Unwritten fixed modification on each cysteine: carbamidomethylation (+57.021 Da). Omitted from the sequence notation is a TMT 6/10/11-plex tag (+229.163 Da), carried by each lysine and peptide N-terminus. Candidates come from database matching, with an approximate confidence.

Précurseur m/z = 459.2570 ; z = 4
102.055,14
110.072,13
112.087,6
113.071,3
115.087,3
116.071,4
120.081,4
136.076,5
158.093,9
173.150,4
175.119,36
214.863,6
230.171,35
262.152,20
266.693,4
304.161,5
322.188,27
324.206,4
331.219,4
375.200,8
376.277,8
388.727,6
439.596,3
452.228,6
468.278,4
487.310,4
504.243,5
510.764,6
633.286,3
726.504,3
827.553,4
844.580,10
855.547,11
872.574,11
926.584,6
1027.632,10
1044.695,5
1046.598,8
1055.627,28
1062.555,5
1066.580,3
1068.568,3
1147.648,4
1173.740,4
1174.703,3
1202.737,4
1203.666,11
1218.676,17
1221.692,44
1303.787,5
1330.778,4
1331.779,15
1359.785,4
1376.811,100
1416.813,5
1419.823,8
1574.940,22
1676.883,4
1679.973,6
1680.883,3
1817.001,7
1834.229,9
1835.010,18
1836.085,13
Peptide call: RKEVTEEEAER (near certain, 99%)
Modifications: only the fixed ones | Chemical formula: C71[13C]8H134N20[15N]2O27 | Calculated monoisotopic mass: 1832.9998 Da | Bonds covered: 6 of 10 | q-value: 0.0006 | From protein: Centrosomal protein of 131 kDa (CEP131, Q9UPN4) | Position in protein: 253-263 | Taxon: Homo sapiens | Neutral mass: 1832.999 Da
Peak labels:
102.055,14 immonium E
110.072,13 ?
112.087,6 immonium R-NH3
113.071,3 ?
115.087,3 ?
116.071,4 ?
120.081,4 ?
136.076,5 ?
158.093,9 y1-NH3
173.150,4 ?
175.119,36 y1
214.863,6 ?
230.171,35 cleaved tag
262.152,20 ?
266.693,4 ?
304.161,5 y2
322.188,27 ?
324.206,4 ?
331.219,4 ?
375.200,8 y3
376.277,8 ?
388.727,6 ?
439.596,3 ?
452.228,6 ?
468.278,4 ?
487.310,4 ?
504.243,5 y4
510.764,6 ?
633.286,3 y5
726.504,3 b2-NH3
827.553,4 ?
844.580,10 a3
855.547,11 b3-NH3
872.574,11 b3
926.584,6 ?
1027.632,10 ?
1044.695,5 ?
1046.598,8 ?
1055.627,28 ?
1062.555,5 ?
1066.580,3 ?
1068.568,3 ?
1147.648,4 ?
1173.740,4 ?
1174.703,3 ?
1202.737,4 ?
1203.666,11 ?
1218.676,17 ?
1221.692,44 ?
1303.787,5 ?
1330.778,4 b7
1331.779,15 ?
1359.785,4 ?
1376.811,100 ?
1416.813,5 ?
1419.823,8 ?
1574.940,22 ?
1676.883,4 ?
1679.973,6 ?
1680.883,3 ?
1817.001,7 ?
1834.229,9 ?
1835.010,18 ?
1836.085,13 ?

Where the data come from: Species: Homo sapiens. Sample details: strain: iPSC line with NKX2-1 GFP and SFTPC tdTomato reporters; material: iPSC-derived alveolar epithelial type 2 cells; genotype: doxycycline-inducible KRAS G12D in AAVS1; extract: whole proteome; tmt mix: doxycycline vs vehicle. The proteins underwent trypsin digestion. Tandem mass spectra were obtained on Q Exactive HF-X. Note that fragments of known charge are reported as if singly charged.